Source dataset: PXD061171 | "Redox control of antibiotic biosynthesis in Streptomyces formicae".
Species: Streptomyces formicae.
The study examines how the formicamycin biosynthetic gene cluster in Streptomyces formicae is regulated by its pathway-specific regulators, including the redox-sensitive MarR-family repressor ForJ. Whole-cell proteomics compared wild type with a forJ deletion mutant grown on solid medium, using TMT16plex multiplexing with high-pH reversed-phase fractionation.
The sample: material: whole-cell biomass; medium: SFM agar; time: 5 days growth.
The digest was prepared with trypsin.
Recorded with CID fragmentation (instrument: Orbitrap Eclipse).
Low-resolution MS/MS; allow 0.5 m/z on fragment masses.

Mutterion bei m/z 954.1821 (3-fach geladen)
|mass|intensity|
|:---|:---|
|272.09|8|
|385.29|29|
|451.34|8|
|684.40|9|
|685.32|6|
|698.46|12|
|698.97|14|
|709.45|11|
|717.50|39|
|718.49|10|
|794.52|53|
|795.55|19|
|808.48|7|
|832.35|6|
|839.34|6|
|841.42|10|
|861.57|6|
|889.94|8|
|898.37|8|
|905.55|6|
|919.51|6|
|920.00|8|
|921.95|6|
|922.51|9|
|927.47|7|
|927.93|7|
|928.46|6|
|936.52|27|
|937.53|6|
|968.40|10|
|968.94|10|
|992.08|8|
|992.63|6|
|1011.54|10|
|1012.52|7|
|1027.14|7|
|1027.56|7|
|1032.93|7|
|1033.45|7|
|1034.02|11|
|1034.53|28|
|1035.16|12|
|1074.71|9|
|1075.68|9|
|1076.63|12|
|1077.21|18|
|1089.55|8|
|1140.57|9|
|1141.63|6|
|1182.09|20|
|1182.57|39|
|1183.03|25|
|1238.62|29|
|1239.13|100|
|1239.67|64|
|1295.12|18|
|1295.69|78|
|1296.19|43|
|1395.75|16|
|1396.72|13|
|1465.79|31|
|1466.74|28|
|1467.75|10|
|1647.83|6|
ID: (tmtpro)-GEILPLFDFEPSAEDVLDALLPR, strong, 90%
Mods: a TMTpro tag on the N-terminus
Intensity explained: 38%
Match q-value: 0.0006
Protein match: ATP synthase gamma chain (atpG, A0ABY3WLH8)
Residues: 210-232
Protein's organism: Streptomyces formicae
Fragment annotation: 272.09 -> y2, 385.29 -> y3, 684.40 -> y6, 698.46 -> y13++, 717.50 -> b4, 718.49 -> b4 isotope, 927.47 -> b6, 1011.54 -> y9, 1012.52 -> y9 isotope, 1032.93 -> b16++, 1074.71 -> b7, 1140.57 -> y10, 1141.63 -> y10 isotope, 1182.57 -> b19++, 1239.13 -> b20++, 1295.12 -> b21++, 1395.75 -> y13, 1396.72 -> y13 isotope, 1465.79 -> b10, 1466.74 -> b10 isotope